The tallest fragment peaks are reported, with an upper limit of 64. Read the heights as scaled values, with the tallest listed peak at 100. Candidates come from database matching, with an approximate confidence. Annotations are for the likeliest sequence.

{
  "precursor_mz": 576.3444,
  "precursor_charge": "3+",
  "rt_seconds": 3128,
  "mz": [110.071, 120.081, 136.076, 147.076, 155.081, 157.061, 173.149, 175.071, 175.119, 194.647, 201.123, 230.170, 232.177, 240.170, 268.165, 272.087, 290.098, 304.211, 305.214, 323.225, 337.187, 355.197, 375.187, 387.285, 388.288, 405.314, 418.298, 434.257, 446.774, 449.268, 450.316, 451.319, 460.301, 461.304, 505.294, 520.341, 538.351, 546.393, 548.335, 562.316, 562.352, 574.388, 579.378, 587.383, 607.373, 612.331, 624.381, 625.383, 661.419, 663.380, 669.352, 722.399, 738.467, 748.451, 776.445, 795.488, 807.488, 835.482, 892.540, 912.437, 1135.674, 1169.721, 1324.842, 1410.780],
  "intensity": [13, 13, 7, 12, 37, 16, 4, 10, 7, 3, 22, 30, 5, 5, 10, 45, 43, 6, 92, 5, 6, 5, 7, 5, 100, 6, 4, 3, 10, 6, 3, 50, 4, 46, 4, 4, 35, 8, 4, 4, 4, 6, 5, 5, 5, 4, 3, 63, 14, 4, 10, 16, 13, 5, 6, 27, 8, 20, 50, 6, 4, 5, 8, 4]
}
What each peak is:
147.076 a2
155.081 int. PG
157.061 b2-18
175.071 b2
201.123 int. LS
268.165 int. PGL
272.087 b3-18
290.098 b3
305.214 tag ion
355.197 int. PGLS
446.774 y6(2+)
451.319 y1
520.341 y2-18
538.351 y2
546.393 int. IK[+304.2071]
587.383 int. K[+304.2071]PG
607.373 y3-18
625.383 y3
661.419 int. DIK[+304.2071]
738.467 y4
748.451 int. SDIK[+304.2071]
795.488 y5
807.488 a5
835.482 b5
892.540 y6
1324.842 y7
Matches:
* SSDIK[+304.2071]PGLSSK[+304.2071] 0.99
Modified residues: a TMTpro tag on K5 and a TMTpro tag on K11 | Elemental formula: C63[13C]14H133N15[15N]4O24 | Calculated monoisotopic mass: 1726.0122 Da | Precursor mass error: -0.5 ppm | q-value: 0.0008 | Protein's organism: Mus musculus | Observed mass: 1726.011 Da | Order not shown by the fragments: none

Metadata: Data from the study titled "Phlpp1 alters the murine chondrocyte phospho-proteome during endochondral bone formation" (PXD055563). Species sampled: Mus musculus. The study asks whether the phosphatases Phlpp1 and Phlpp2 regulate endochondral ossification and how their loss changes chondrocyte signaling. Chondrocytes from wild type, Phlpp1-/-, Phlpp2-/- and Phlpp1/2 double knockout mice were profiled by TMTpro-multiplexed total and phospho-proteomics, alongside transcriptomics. Experimental condition: material: chondrocytes; extract: total protein (unenriched); fraction: 04. Cleavage enzyme: trypsin. For these measurements the instrument was Orbitrap Fusion Lumos.